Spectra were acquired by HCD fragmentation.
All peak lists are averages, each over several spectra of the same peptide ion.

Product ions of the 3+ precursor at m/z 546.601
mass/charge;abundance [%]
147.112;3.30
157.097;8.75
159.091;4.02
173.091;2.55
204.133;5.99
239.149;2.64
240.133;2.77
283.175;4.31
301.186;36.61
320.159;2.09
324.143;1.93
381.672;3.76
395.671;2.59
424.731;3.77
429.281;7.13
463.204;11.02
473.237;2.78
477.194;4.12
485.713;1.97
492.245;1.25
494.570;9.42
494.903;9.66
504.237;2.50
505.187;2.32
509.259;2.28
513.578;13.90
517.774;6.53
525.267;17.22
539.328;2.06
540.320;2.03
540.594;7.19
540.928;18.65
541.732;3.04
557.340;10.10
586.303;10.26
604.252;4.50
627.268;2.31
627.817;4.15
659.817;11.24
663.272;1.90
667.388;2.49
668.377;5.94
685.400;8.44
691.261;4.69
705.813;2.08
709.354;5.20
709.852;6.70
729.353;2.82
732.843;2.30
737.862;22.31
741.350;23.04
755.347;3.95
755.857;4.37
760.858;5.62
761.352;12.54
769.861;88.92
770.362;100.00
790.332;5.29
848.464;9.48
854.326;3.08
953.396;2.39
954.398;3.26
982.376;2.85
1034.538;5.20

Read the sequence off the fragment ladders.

A precursor at m/z 546.601 with charge 3+ means a neutral mass of 1636.781 Da.

y series, read from the C-terminus, starting from water plus a proton (19.018):
y1 147.112: +128.094 = K
y2 204.133: +57.021 = G
y3 301.186: +97.053 = P
y4 429.281: +128.095 = K
y5 557.340: +128.059 = Q
y6 685.400: +128.060 = Q
y7 848.464: +163.064 = Y
y8 1034.538: +186.074 = W
Delta mass, final y ion to intact peptide (MH+): 603.25 = a stretch that the mass alone does not identify

Reading the b ions from the N-terminus, with a proton (1.007) as the start:
b(n) 157.097: +156.090 = a mass that would fit R, or G + V
b(n) 320.159: +163.062 = Y
b(n) 604.252: +284.093 = a mass that would fit H + M(+15.99)
b(n) 790.332: +186.080 = W
b(n) 953.396: +163.064 = Y

From these steps alone: (156.090 Da)Y(284.093 Da)WYQQKPGK.

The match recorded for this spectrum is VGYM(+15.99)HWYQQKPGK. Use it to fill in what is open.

156.090: VG, 156.090 by calculation
284.093: M(+15.99)H, 284.094 by calculation
Peptide mass: 1636.782 Da (calculated).

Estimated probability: 95%
Explained peaks: y(1) = 147.112, y(2) = 204.133, y(3) = 301.186, y(4) = 429.281, y(5) = 557.340, y(6) = 685.400, y(7) = 848.464, y(7)^2 = 424.731, y(8) = 1034.538, y(8)^2 = 517.774, y(9)^2 = 586.303, y(10)^2 = 659.817, y(11)^2 = 741.350, y(11)^3 = 494.570, y(12)^2 = 769.861, y(12)^3 = 513.578, b(2) = 157.097, b(3) = 320.159, b(5) = 604.252, b(6) = 790.332, b(6)^2 = 395.671, b(7) = 953.396, y(3)-H2O = 283.175, y(6)-NH3 = 668.377, y(8)-NH3^2 = 509.259, y(10)-CH4SO^2 = 627.817, y(11)-CH4SO^2 = 709.354, y(11)-NH3^2 = 732.843, y(12)-CH4SO^2 = 737.862, y(12)-NH3^2 = 761.352, parent-CH4SO^3 = 525.267, parent-H2O^3 = 540.594, parent-NH3^3 = 540.928, int. HW = 324.143, int. GYM(+15.99)H = 505.187, imm. W = 159.091, y(11)^3 isotope = 494.903, y(11)-CH4SO^2 isotope = 709.852, y(12)^2 isotope = 770.362